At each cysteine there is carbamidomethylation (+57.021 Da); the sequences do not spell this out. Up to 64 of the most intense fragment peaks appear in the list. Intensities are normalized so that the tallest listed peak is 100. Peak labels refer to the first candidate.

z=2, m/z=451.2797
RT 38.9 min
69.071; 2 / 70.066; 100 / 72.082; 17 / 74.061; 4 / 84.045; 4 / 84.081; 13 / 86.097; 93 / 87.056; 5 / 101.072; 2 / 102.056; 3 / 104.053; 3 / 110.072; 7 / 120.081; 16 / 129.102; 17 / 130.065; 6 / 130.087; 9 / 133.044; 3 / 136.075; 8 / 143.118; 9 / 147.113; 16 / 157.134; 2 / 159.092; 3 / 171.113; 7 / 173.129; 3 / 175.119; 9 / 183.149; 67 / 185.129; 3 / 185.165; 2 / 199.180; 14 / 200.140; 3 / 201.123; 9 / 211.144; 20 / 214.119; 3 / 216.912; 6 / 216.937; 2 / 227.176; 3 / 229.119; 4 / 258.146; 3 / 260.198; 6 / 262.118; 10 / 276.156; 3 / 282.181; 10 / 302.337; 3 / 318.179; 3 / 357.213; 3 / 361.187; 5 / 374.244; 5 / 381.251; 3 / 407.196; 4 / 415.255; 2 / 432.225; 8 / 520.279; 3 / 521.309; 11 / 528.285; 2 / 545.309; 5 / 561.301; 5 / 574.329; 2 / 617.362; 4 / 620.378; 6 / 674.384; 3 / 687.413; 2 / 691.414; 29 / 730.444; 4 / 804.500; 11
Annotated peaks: 147.113 is y1, 260.198 is y2, 374.244 is y3, 521.309 is y4, 620.378 is y5, 691.414 is y6, 804.500 is y7, 211.144 is b2, 282.181 is b3, 381.251 is b4, 129.102 is y1-H2O, 130.087 is y1-NH3, 357.213 is y3-NH3, 674.384 is y6-NH3, 183.149 is a2, 143.118 is int AV-CO, 157.134 is int LA-CO, 171.113 is int AV, 185.129 is int LA, 262.118 is int FN, 318.179 is int AVF, 361.187 is int VFN, 432.225 is int AVFN, 70.066 is P immonium, 72.082 is V immonium, 84.081 is K-NH3 immonium, 86.097 is L/I immonium, 87.056 is N immonium, 120.081 is F immonium
Ranking:
- PLAVFNIK: 0.99
Mods: none
Theoretical neutral mass: 900.5433 Da
Error: +1.7 ppm
Matched intensity: 78%
Backbone bonds with an ion: 7 of 7
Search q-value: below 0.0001
Source protein: Mitogen-activated protein kinase (QR46_1372, A0A132NX52)
Organism: Giardia duodenalis
Precursor neutral mass: 900.545 Da

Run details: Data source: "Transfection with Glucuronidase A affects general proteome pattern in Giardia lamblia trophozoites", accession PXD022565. In terms of species, the sample is from Giardia duodenalis assemblage B. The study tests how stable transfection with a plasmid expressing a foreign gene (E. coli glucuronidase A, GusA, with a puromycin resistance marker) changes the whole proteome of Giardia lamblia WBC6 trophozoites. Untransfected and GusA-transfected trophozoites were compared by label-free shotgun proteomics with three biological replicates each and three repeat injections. Sample details: strain: WBC6; material: trophozoites; genotype: wild type (untransfected); medium: modified TYI-S-33. The protease used was trypsin. Acquired on Q Exactive HF with HCD.